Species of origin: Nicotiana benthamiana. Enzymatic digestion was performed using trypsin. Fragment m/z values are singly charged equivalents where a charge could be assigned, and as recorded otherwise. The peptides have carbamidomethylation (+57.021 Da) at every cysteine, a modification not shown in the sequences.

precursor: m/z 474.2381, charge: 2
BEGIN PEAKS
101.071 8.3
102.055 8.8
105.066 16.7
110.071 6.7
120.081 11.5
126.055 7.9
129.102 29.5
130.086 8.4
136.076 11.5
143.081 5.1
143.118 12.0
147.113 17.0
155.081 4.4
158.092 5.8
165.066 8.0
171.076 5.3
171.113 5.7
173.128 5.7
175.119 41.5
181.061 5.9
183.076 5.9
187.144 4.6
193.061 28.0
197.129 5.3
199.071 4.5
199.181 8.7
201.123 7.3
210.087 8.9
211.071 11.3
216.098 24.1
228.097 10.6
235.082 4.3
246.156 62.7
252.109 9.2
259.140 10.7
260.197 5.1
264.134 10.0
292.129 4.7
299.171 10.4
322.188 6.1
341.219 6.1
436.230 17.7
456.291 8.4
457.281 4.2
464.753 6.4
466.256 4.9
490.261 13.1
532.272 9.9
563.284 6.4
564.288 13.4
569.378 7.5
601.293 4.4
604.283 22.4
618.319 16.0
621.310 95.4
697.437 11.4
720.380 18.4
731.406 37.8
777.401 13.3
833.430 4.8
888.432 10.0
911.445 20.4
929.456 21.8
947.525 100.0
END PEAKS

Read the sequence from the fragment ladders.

The neutral mass of the precursor (m/z 474.2381, 2+) is 946.462 Da.

Here is the y series, read from the C-terminus and starting from water plus a proton (19.018):
y1 175.119: +156.101 = R
y2 322.188: +147.069 = F
y3 436.230: +114.042 = N
y4 564.288: +128.058 = Q
y5 621.310: +57.022 = G
y6 720.380: +99.070 = V
y7 777.401: +57.021 = G
Taking the last y ion from MH+ leaves 170.07 = Q with the terminal +42.01

b series (read from the N-terminus; start 1.007, a proton):
b1 171.076: +170.069 = Q with the terminal +42.01
b2 228.097: +57.021 = G

The peptide matched here is [+42.0106]-QGVGQNFR; its mass is calculated as 946.462 Da.

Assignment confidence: 85%
Fragment ions:
* 101.07 = immonium Q
* 120.08 = immonium F
* 143.08 = a_1
* 158.09 = y_1-17
* 171.08 = b_1
* 175.12 = y_1
* 210.09 = b_2-18
* 211.07 = b_2-17
* 228.10 = b_2
* 299.17 = a_3
* 322.19 = y_2
* 436.23 = y_3
* 564.29 = y_4
* 604.28 = y_5-17
* 621.31 = y_5
* 720.38 = y_6
* 777.40 = y_7